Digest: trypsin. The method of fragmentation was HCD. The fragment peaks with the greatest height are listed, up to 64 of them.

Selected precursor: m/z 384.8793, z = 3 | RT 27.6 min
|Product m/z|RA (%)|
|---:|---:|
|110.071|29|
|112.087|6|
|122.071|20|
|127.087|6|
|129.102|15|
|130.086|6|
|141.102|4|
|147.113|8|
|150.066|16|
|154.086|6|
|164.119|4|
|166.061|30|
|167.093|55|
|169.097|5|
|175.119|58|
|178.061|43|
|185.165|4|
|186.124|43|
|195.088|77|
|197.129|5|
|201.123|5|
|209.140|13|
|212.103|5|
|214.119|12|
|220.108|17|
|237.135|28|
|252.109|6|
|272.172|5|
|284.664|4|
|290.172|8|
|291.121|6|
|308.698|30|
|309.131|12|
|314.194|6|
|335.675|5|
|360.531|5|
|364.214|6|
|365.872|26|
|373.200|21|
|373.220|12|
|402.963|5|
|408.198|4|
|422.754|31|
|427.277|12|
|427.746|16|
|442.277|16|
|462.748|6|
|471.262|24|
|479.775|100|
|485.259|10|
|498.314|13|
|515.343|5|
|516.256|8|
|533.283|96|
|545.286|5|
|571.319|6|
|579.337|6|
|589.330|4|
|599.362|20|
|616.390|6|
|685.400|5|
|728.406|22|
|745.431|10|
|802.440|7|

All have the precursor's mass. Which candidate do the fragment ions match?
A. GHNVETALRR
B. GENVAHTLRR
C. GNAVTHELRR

GHNVETALRR, choice A. The b and y ions that match come to 11 for A, 1 for B and 1 for C.

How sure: very high
What each peak is:
175.119 → y1 +R
515.343 → y4 +ALR
616.390 → y5 +T
308.698 → y5^2
745.431 → y6 +E
373.220 → y6^2
422.754 → y7^2 +V
479.775 → y8^2 +N
365.872 → y9^3 +H
195.088 → b2 +GH
309.131 → b3 +N
408.198 → b4 +V
314.194 → y2-NH3
427.277 → y3-NH3
498.314 → y4-NH3
599.362 → y5-NH3
728.406 → y6-NH3
364.214 → y6-H2O^2
471.262 → y8-NH3^2
291.121 → b3-H2O
167.093 → a2
186.124 → int NV-CO
214.119 → int NV
252.109 → int HN
442.277 → int TALR
110.071 → Imm-H
112.087 → Imm-R-NH3